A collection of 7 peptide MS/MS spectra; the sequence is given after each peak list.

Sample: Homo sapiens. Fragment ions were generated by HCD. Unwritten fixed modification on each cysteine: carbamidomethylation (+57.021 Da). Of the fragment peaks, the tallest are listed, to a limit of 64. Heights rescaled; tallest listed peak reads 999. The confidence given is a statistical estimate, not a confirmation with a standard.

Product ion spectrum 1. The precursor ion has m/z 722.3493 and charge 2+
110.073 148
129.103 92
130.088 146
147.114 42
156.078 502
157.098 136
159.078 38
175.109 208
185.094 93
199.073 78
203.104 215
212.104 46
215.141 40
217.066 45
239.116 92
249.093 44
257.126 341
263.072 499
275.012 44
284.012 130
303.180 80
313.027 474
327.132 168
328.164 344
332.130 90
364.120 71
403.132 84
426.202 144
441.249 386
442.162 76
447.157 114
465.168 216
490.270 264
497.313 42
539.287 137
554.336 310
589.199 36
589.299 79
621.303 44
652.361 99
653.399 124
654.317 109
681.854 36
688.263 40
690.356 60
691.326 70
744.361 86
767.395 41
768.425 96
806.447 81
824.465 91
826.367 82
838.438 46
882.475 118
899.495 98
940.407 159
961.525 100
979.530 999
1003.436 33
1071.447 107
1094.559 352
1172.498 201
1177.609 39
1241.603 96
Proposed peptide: TTM(+15.99)DPNDVILATH (almost certain)
Formula: C60H98N16O23S
Taxon: Homo sapiens
Assigned peaks:
156.078 → y1
257.126 → y2
328.164 → y3
441.249 → y4
554.336 → y5
653.399 → y6
768.425 → y7
882.475 → y8
979.530 → y9
490.270 → y9++
1094.559 → y10
1241.603 → y11
621.303 → y11++
203.104 → b2
465.168 → b4
239.116 → y2-H2O
961.525 → y9-H2O
589.299 → y11-CH4SO++
185.094 → b2-H2O
332.130 → b3-H2O
447.157 → b4-H2O
826.367 → b8-CH4SO
175.109 → a2
212.104 → PN internal
249.093 → TM(+15.99) internal
263.072 → M(+15.99)D internal
327.132 → DPN internal
364.120 → TM(+15.99)D internal
426.202 → PNDV internal
442.162 → DPND internal
539.287 → PNDVI internal
110.073 → immonium H

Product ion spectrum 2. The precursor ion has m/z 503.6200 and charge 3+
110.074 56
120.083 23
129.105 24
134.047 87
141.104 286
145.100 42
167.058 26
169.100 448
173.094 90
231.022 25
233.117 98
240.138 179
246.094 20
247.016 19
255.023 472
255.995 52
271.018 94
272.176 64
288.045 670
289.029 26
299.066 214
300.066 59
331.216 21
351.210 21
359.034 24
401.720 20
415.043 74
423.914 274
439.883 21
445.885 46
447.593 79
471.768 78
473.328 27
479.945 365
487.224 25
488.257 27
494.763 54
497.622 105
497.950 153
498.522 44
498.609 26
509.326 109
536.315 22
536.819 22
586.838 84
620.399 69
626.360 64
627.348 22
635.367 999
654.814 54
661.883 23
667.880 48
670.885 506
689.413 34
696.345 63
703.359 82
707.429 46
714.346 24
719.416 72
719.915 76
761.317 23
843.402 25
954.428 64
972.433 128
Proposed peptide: APAPTVNTHFGKLR (highly likely)
Formula: C68H109N21O18
Taxon: Homo sapiens
Assigned peaks:
473.328 → y4
620.399 → y5
536.315 → y9++
586.838 → y10++
635.367 → y11++
423.914 → y11+++
670.885 → y12++
447.593 → y12+++
719.416 → y13++
479.945 → y13+++
169.100 → b2
240.138 → b3
667.880 → b13++
626.360 → y11-H2O++
661.883 → y12-H2O++
141.104 → a2
497.622 → precursor-H2O+++
497.950 → precursor-NH3+++
110.074 → immonium H
120.083 → immonium F
536.819 → y9++ isotope
719.915 → y13++ isotope

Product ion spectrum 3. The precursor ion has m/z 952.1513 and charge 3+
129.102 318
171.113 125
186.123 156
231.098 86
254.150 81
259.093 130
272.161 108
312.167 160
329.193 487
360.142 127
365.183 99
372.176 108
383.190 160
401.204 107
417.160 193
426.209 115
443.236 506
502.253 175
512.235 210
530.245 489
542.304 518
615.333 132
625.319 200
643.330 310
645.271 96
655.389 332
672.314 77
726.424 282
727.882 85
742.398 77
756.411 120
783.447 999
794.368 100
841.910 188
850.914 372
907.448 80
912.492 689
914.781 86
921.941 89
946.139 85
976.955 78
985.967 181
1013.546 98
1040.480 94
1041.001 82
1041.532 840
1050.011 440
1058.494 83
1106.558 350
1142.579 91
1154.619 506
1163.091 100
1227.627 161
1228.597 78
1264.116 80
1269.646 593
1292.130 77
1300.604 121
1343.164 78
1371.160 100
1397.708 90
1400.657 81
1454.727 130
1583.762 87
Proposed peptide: IGTEEIIKEEEEGKDIEEGAIVNPGR (almost certain)
Formula: C121H200N32O47
Taxon: Homo sapiens
Assigned peaks:
329.193 → y3
443.236 → y4
542.304 → y5
655.389 → y6
726.424 → y7
783.447 → y8
912.492 → y9
1041.532 → y10
1154.619 → y11
1269.646 → y12
727.882 → y14++
985.967 → y18++
1050.011 → y19++
1106.558 → y20++
1163.091 → y21++
1227.627 → y22++
1292.130 → y23++
1371.160 → y25++
171.113 → b2
272.161 → b3
401.204 → b4
530.245 → b5
643.330 → b6
756.411 → b7
1013.546 → b9
1142.579 → b10
850.914 → b15++
907.448 → b16++
312.167 → y3-NH3
426.209 → y4-NH3
976.955 → y18-H2O++
1041.001 → y19-H2O++
254.150 → b3-H2O
383.190 → b4-H2O
512.235 → b5-H2O
625.319 → b6-H2O
841.910 → b15-H2O++
502.253 → a5
615.333 → a6
946.139 → precursor-H2O+++
186.123 → GK internal
231.098 → TE internal
259.093 → EE internal
360.142 → TEE internal
372.176 → EEI internal
417.160 → GTEE internal

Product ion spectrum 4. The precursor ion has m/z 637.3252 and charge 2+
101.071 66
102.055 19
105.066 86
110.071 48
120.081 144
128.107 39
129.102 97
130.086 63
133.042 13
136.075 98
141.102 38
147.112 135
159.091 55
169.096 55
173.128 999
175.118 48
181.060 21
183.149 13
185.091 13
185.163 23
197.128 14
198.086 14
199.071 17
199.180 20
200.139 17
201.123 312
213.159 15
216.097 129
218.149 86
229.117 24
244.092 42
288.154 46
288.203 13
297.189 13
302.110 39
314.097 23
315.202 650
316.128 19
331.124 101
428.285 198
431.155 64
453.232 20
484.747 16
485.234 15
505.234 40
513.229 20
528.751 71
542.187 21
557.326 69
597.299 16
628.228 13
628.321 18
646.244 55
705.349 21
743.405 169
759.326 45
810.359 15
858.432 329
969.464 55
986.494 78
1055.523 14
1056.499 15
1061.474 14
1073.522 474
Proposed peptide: SLSQDWELPAK (almost certain)
Formula: C57H88N14O19
Taxon: Homo sapiens
Assigned peaks:
147.112 → y1
218.149 → y2
315.202 → y3
428.285 → y4
557.326 → y5
743.405 → y6
858.432 → y7
986.494 → y8
1073.522 → y9
201.123 → b2
288.154 → b3
1056.499 → b9
129.102 → y1-H2O
130.086 → y1-NH3
200.139 → y2-H2O
297.189 → y3-H2O
969.464 → y8-NH3
484.747 → y8-H2O++
485.234 → y8-NH3++
528.751 → y9-NH3++
513.229 → b5-H2O
173.128 → a2
628.321 → precursor-H2O++
141.102 → PA-CO internal
169.096 → PA internal
198.086 → SQ-H2O internal
216.097 → SQ internal
244.092 → QD internal
302.110 → DW internal
316.128 → WE internal
331.124 → SQD internal
431.155 → DWE internal
101.071 → immonium Q
102.055 → immonium E
159.091 → immonium W

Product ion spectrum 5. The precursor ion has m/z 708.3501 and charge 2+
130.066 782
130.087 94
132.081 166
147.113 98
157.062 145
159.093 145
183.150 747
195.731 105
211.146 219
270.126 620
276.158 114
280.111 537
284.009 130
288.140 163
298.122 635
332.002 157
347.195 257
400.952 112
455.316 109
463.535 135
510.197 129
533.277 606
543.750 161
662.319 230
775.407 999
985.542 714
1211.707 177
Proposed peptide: EWDPIIEWAEK (almost certain)
Formula: C67H94N14O20
Taxon: Homo sapiens
Assigned peaks:
147.113 → y1
276.158 → y2
347.195 → y3
533.277 → y4
662.319 → y5
775.407 → y6
985.542 → y8
130.087 → y1-NH3
298.122 → b2-H2O
510.197 → b4-H2O
288.140 → a2
183.150 → PI-CO internal
211.146 → PI internal
159.093 → immonium W

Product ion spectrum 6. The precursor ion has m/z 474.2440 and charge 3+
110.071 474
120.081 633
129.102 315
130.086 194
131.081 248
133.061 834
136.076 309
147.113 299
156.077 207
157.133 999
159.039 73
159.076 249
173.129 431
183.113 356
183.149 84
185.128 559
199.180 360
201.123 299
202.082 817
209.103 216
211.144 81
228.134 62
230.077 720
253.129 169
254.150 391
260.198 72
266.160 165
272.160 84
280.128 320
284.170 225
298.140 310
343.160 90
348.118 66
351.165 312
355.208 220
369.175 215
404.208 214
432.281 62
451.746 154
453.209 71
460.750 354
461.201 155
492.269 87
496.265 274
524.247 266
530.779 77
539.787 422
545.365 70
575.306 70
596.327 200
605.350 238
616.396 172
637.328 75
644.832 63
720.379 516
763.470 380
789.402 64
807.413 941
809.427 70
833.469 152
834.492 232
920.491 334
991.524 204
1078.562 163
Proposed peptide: (+43.01)-N(+0.98)ALSALSDLHAHK (almost certain)
Formula: C60H97N19O21
Taxon: Homo sapiens
Assigned peaks:
147.113 → y1
284.170 → y2
355.208 → y3
492.269 → y4
605.350 → y5
720.379 → y6
807.413 → y7
404.208 → y7++
920.491 → y8
460.750 → y8++
991.524 → y9
496.265 → y9++
1078.562 → y10
539.787 → y10++
596.327 → y11++
159.039 → b1
230.077 → b2
343.160 → b3
129.102 → y1-H2O
130.086 → y1-NH3
266.160 → y2-H2O
789.402 → y7-H2O
451.746 → y8-H2O++
530.779 → y10-H2O++
202.082 → a2
131.081 → SA-CO internal
157.133 → AL-CO internal
159.076 → SA internal
173.129 → LS-CO internal
183.113 → LS-H2O internal
185.128 → AL internal
201.123 → LS internal
209.103 → HA internal
254.150 → ALS-H2O internal
272.160 → ALS internal
453.209 → SDLH internal
110.071 → immonium H

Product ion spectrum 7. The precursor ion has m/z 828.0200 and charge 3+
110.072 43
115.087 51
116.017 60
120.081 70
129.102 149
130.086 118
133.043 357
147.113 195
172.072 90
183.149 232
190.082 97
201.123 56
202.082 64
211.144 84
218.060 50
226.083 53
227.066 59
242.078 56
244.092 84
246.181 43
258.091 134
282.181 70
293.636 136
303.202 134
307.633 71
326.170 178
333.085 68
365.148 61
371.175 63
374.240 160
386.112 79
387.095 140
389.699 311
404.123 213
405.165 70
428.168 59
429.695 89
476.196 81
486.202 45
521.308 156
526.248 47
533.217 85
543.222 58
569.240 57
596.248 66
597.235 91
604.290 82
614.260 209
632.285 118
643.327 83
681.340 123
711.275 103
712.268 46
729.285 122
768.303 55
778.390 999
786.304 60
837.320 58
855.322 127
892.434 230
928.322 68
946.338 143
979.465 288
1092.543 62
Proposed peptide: (+42.01)-CNKQDCPIDGCLSNPCFAGVK (highly likely)
Formula: C101H160N30O35S4
Taxon: Homo sapiens
Assigned peaks:
147.113 → y1
246.181 → y2
303.202 → y3
374.240 → y4
521.308 → y5
681.340 → y6
778.390 → y7
389.699 → y7++
892.434 → y8
979.465 → y9
1092.543 → y10
129.102 → y1-H2O
130.086 → y1-NH3
928.322 → b7-NH3
326.170 → PID internal
333.085 → DGC internal
371.175 → CPI internal
404.123 → QDC internal
476.196 → PCFA internal
486.202 → DCPI internal
533.217 → PCFAG internal
543.222 → PIDGC internal
632.285 → PCFAGV internal
120.081 → immonium F
133.043 → immonium C(cam)